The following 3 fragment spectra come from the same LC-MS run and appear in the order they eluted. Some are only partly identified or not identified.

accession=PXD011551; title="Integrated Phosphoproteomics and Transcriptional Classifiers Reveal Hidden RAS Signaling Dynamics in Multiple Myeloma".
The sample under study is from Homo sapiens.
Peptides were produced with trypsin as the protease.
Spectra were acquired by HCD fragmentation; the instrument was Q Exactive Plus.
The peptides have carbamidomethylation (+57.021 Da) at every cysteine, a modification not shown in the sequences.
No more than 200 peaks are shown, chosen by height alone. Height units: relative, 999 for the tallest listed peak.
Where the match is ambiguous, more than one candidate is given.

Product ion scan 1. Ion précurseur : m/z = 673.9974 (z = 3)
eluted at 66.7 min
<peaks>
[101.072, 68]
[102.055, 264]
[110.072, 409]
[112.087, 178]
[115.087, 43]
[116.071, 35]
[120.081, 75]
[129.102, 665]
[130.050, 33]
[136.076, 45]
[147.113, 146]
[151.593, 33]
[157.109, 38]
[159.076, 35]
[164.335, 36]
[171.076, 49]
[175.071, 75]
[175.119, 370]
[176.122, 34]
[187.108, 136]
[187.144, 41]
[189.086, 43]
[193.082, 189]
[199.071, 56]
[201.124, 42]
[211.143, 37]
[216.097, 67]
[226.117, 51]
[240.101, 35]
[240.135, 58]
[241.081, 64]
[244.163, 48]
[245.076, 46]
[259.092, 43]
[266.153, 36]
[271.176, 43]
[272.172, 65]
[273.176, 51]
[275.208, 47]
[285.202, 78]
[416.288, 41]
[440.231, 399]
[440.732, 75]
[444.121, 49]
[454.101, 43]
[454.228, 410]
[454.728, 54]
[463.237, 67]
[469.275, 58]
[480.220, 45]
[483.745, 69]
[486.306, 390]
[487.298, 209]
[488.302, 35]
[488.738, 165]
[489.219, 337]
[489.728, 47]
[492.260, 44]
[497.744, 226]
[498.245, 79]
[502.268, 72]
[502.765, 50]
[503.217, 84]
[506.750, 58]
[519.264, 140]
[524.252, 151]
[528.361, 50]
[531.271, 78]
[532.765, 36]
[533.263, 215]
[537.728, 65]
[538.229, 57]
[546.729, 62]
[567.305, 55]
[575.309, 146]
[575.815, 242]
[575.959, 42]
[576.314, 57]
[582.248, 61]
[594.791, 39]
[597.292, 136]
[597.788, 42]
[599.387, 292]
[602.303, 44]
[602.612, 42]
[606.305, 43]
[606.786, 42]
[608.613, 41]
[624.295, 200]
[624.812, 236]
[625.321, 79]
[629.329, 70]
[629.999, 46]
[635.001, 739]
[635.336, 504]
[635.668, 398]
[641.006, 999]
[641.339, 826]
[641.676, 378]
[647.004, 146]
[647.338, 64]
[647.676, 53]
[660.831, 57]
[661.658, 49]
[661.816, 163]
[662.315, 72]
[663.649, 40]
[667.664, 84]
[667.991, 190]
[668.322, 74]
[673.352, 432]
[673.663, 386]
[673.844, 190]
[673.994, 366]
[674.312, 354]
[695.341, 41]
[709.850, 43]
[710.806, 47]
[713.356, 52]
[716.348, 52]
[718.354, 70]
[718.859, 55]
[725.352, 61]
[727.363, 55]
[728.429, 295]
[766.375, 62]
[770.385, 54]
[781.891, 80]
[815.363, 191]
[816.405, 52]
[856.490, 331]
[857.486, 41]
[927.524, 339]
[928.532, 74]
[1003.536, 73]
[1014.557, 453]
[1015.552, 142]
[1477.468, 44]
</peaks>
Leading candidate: RKNS[Phospho]TGSGHSAQELPTIR isolated at M+1
Probability correct: 55%
Lower-ranked matches: RKNSTGS[Phospho]GHSAQELPTIR isolated at M+1 (confidence 30%); RKNST[Phospho]GSGHSAQELPTIR isolated at M+1 (confidence 15%)
Too few site-determining ions to place the modification firmly.
Neutral mass: 2018.970 Da (M+1 peak)
Fragment assignments (first sequence): {"175.119": "y1", "486.306": "y4", "599.387": "y5", "728.429": "y6", "856.490": "y7", "927.524": "y8", "1014.557": "y9", "727.363": "y14^2+", "285.202": "b2", "503.217": "b9^2+", "546.729": "b10^2+", "582.248": "b11^2+", "710.806": "b13^2+", "157.109": "y1-H2O", "271.176": "y2-NH3", "469.275": "y4-NH3", "567.305": "y10-H2O^2+", "713.356": "b7-H3PO4", "770.385": "b8-H3PO4", "454.228": "b9-H3PO4^2+", "497.744": "b10-H3PO4^2+", "537.728": "b10-H2O^2+", "533.263": "b11-H3PO4^2+", "597.292": "b12-H3PO4^2+", "661.816": "b13-H3PO4^2+", "718.354": "b14-H3PO4^2+", "641.006": "precursor-H3PO4^3+", "667.664": "precursor-H2O^3+", "667.991": "precursor-NH3^3+", "673.663": "precursor^3+", "159.076": "internal TG", "211.143": "internal LP", "101.072": "immonium Q", "102.055": "immonium E", "110.072": "immonium H", "112.087": "immonium R-NH3", "176.122": "y1 isotope", "454.728": "b9-H3PO4^2+ isotope", "498.245": "b10-H3PO4^2+ isotope", "538.229": "b10-H2O^2+ isotope", "641.339": "precursor-H3PO4^3+ isotope", "641.676": "precursor-H3PO4^3+ 2nd isotope", "662.315": "b13-H3PO4^2+ isotope", "668.322": "precursor-NH3^3+ isotope", "673.994": "precursor^3+ isotope", "718.859": "b14-H3PO4^2+ isotope", "857.486": "y7 isotope", "928.532": "y8 isotope", "1015.552": "y9 isotope"}

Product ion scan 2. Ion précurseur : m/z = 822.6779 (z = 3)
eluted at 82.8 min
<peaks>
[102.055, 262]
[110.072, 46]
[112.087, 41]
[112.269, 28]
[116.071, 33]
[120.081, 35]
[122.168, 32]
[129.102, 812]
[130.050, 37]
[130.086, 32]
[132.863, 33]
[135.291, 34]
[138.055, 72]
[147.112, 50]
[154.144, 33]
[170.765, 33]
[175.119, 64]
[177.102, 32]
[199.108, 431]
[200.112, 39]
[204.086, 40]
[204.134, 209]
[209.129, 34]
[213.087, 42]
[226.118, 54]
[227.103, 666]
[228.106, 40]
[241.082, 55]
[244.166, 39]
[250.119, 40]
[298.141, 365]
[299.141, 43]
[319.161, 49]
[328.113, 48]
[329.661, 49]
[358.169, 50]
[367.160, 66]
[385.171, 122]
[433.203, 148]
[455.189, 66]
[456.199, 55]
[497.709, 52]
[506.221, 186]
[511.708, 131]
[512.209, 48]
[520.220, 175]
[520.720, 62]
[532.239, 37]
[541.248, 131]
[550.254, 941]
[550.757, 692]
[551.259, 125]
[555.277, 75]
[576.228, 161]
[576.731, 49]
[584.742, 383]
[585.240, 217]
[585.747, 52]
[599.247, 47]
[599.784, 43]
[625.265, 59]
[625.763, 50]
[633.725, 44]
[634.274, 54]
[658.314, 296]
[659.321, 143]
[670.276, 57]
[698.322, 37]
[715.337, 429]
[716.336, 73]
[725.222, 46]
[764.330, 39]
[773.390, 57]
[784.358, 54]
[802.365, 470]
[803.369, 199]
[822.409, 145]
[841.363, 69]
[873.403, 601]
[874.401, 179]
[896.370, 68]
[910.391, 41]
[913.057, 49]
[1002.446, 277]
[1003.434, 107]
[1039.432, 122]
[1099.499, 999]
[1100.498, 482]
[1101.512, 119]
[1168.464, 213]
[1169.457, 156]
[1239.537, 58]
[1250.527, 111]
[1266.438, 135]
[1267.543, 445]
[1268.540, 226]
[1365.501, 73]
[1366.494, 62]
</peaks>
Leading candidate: KPAEEGNDS[Phospho]EEVPEASGPQNDGK isolated at M+2
Probability correct: 99%
Neutral mass: 2465.012 Da (M+2 peak)
Fragment assignments: {"147.112": "y1", "204.134": "y2", "319.161": "y3", "433.203": "y4", "658.314": "y6", "329.661": "y6^2+", "715.337": "y7", "358.169": "y7^2+", "802.365": "y8", "873.403": "y9", "1002.446": "y10", "1099.499": "y11", "550.254": "y11^2+", "599.784": "y12^2+", "1168.464": "y22^2+", "555.277": "b5", "841.363": "b8", "1266.438": "b11", "633.725": "b11^2+", "1365.501": "b12", "129.102": "y1-H2O", "130.086": "y1-NH3", "784.358": "y8-H2O", "541.248": "y11-H2O^2+", "209.129": "b2-NH3", "298.141": "b6-NH3^2+", "910.391": "b9-H3PO4", "1039.432": "b10-H3PO4", "520.220": "b10-H3PO4^2+", "584.742": "b11-H3PO4^2+", "1267.543": "b12-H3PO4", "634.274": "b12-H3PO4^2+", "199.108": "internal PE-CO", "226.118": "internal PQ", "227.103": "internal PE", "385.171": "internal PEAS", "455.189": "internal PQND", "512.209": "internal PQNDG", "102.055": "immonium E", "200.112": "internal PE-CO isotope", "228.106": "internal PE isotope", "520.720": "b10-H3PO4^2+ isotope", "550.757": "y11^2+ isotope", "551.259": "y11^2+ 2nd isotope", "585.240": "b11-H3PO4^2+ isotope", "659.321": "y6 isotope", "716.336": "y7 isotope", "803.369": "y8 isotope", "874.401": "y9 isotope", "1100.498": "y11 isotope", "1268.540": "b12-H3PO4 isotope", "1366.494": "b12 isotope"}

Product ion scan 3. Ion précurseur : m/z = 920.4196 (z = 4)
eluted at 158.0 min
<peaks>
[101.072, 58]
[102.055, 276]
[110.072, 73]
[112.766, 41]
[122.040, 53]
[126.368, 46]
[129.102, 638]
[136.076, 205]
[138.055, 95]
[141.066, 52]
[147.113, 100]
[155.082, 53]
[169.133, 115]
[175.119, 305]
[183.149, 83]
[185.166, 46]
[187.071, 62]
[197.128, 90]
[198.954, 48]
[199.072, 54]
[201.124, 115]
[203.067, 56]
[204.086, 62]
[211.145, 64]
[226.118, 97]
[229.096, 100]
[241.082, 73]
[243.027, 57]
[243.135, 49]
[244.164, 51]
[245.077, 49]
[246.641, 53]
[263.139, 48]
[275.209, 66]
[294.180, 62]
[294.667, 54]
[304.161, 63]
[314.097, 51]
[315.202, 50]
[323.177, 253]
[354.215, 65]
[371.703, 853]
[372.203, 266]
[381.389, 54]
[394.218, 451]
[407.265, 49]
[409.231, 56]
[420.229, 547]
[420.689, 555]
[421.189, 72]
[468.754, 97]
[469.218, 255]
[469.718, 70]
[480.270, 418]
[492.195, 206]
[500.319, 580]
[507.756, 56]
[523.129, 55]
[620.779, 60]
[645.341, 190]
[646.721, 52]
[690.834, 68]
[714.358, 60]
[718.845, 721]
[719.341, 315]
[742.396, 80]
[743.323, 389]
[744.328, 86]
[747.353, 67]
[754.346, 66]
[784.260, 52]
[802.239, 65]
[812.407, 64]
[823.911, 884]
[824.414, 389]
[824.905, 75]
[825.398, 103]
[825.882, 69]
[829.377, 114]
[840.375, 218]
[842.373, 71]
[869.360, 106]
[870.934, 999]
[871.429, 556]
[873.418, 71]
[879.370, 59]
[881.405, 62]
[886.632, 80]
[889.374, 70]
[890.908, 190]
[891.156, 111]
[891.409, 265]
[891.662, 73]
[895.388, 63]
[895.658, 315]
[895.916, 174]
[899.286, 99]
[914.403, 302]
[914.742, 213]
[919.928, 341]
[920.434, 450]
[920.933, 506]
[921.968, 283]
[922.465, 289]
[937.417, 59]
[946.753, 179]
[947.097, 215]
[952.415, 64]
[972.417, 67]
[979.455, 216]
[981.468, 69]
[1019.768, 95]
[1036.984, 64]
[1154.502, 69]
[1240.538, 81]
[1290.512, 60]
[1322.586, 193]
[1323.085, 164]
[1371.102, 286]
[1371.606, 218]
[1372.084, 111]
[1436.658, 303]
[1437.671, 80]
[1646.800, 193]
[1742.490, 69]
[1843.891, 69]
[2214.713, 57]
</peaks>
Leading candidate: GPRT[Phospho]PPGPPPPDDDEDDPVPLPVSGDKEEDAPHR isolated at M+1
Probability correct: 90%
Neutral mass: 3677.649 Da (M+1 peak)
Fragment assignments: {"175.119": "y1", "409.231": "y3", "480.270": "y4", "981.468": "y8", "1240.538": "y11", "620.779": "y11^2+", "1436.658": "y13", "718.845": "y13^2+", "1646.800": "y15", "823.911": "y15^2+", "1036.984": "y19^2+", "1322.586": "y24^2+", "1371.102": "y25^2+", "914.403": "y25^3+", "946.753": "y26^3+", "155.082": "b2", "492.195": "b4", "743.323": "b7", "840.375": "b8", "420.689": "b8^2+", "937.417": "b9", "469.218": "b9^2+", "394.218": "b4-H3PO4", "294.667": "b6-H3PO4^2+", "645.341": "b7-H3PO4", "323.177": "b7-H3PO4^2+", "742.396": "b8-H3PO4", "371.703": "b8-H3PO4^2+", "420.229": "b9-H3PO4^2+", "468.754": "b10-H3PO4^2+", "754.346": "b15-H3PO4^2+", "869.360": "b17-H3PO4^2+", "895.658": "precursor-H3PO4^4+", "169.133": "internal PV-CO", "183.149": "internal PL-CO", "187.071": "internal DA", "197.128": "internal PV", "211.145": "internal PL", "245.077": "internal DE", "294.180": "internal PVP", "407.265": "internal PVPL", "102.055": "immonium E", "110.072": "immonium H", "372.203": "b8-H3PO4^2+ isotope", "421.189": "b8^2+ isotope", "469.718": "b9^2+ isotope", "719.341": "y13^2+ isotope", "744.328": "b7 isotope", "824.414": "y15^2+ isotope", "895.916": "precursor-H3PO4^4+ isotope", "914.742": "y25^3+ isotope", "1323.085": "y24^2+ isotope", "1371.606": "y25^2+ isotope", "1437.671": "y13 isotope"}